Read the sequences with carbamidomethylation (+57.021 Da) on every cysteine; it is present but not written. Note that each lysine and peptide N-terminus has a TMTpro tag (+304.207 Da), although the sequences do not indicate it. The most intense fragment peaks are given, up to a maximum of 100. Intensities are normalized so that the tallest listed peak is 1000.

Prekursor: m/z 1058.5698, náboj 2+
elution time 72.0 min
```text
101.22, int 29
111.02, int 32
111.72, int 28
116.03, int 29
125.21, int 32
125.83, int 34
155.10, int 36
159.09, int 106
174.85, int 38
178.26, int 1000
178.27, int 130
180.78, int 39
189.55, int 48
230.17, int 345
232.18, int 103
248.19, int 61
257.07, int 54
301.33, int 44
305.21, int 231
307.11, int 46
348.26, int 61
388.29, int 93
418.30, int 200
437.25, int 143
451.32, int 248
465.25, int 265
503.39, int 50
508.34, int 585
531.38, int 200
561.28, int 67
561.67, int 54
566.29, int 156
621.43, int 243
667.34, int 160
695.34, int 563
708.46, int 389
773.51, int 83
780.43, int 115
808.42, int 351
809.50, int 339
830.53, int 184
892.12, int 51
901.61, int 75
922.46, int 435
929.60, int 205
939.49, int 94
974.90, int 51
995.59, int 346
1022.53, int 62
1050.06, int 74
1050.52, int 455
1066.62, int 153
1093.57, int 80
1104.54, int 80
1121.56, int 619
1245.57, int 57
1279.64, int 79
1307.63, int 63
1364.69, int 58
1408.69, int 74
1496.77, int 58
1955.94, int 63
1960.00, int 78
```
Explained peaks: y1 (451.32) | y2 (508.34) | y3 (621.43) | y4 (708.46) | y5 (809.50) | y6 (995.59) | y7 (1066.62) | b1 (465.25) | b2 (566.29) | b3 (695.34) | b4 (808.42) | b5 (922.46) | b6 (1050.52) | b7 (1121.56) | b8 (1307.63) | b9 (1408.69) | b7-NH3 (1104.54) | a1 (437.25) | a3 (667.34) | a4 (780.43) | a6 (1022.53) | a7 (1093.57) | a8 (1279.64) | precursor-NH3++ (1050.06) | W immonium (159.09) | whole tag (305.21)
Suggested sequence: CTELNQAWTSLGK
Certainty: 99%
Modifications: only the fixed ones | Formula: C80[13C]14H152N20[15N]4O28S | Theoretical neutral mass: 2115.1280 Da | Error: -1.4 ppm | Intensity explained: 62% | Species: Mus musculus | Neutral mass: 2115.125 Da | Order not fixed by the main ion series: none

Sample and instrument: The sample comes from Mus musculus. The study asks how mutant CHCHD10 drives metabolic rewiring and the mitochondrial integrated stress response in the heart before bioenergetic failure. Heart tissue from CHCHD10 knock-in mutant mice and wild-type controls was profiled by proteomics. Experimental condition: material: heart. The proteins underwent trypsin digestion. Instrument = Orbitrap Fusion Lumos; fragmentation = HCD.